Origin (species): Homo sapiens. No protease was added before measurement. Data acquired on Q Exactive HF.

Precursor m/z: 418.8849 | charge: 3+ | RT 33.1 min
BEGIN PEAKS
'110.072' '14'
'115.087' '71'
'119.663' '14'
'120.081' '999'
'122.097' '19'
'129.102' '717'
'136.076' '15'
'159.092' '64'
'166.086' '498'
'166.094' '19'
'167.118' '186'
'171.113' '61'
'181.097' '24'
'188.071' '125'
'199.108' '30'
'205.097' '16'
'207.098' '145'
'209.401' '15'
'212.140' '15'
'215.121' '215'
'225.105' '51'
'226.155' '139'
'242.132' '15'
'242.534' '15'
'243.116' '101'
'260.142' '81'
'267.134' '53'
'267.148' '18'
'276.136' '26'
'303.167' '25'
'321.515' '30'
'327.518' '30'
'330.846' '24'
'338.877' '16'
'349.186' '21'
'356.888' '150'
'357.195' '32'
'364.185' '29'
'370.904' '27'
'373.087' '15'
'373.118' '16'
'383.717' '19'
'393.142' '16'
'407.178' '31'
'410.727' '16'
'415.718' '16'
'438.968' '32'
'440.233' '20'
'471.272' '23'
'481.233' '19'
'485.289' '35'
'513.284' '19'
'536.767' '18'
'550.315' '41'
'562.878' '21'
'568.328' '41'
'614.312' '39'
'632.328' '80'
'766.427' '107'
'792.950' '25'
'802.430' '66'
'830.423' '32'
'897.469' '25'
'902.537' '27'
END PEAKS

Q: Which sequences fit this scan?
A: KMPKM[Oxidation]KMPTF (prob. 90%); alternatively KMPKMKM[Oxidation]PTF (prob. 10%)

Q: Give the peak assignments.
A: 120.08 immonium F, 166.09 y1, 171.11 internal PT-CO, 181.10 internal PT-H2O, 199.11 internal PT, 226.16 internal PK, 242.13 b2-H2O, 243.12 b2-NH3, 260.14 b2, 267.13 y2, 276.14 internal KM[Oxidation], 357.20 b3, 364.19 y3, 407.18 internal M[Oxidation]KM, 485.29 b4, 536.77 b9-NH3++, 568.33 b5-CH4SO, 614.31 b5-H2O, 632.33 b5

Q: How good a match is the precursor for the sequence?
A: The error is -0.5 ppm relative to the theoretical m/z of 418.8851.